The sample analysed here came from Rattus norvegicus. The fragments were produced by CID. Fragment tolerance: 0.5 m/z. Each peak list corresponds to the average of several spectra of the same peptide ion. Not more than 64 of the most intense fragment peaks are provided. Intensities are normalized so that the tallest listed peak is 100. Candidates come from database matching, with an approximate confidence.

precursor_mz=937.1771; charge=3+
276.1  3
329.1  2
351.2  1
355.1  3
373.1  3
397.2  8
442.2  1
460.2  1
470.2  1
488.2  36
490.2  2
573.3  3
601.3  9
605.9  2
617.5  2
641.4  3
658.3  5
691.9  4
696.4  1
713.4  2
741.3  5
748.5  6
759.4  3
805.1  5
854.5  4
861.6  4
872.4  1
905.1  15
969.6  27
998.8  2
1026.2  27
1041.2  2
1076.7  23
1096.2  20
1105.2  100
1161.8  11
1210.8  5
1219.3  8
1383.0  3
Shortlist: {"Q[Gln->pyro-Glu]TC[Carbamidomethyl]DLGTLESLLLTAPDRPKPLLFK": "secure, 99%"}
PTMs: cyclisation to pyroglutamate on Q1 and carbamidomethylation on C3 | Molecular formula: C127H209N31O38S | Calculated mass: 2808.5096 Da | Share of listed intensity explained: 92% | Bonds covered: 14 of 24 | Taxon: Rattus norvegicus
Peak annotations: 355.1 is b3-H2O | 373.1 is b3 | 488.2 is b4 | 573.3 is a5 | 601.3 is b5 | 617.5 is y5 | 658.3 is b6 | 691.9 is y12^2 | 741.3 is b7-H2O | 748.5 is y13^2 | 759.4 is b7 | 805.1 is y14^2 | 854.5 is b8-H2O | 861.6 is y15^2 | 872.4 is b8 | 905.1 is y16^2 | 969.6 is y17^2 | 998.8 is y8 | 1026.2 is y18^2 | 1076.7 is y19^2 | 1096.2 is y20-H2O^2 | 1105.2 is y20^2 | 1161.8 is y21^2 | 1210.8 is y10 | 1219.3 is y22^2 | 1383.0 is y12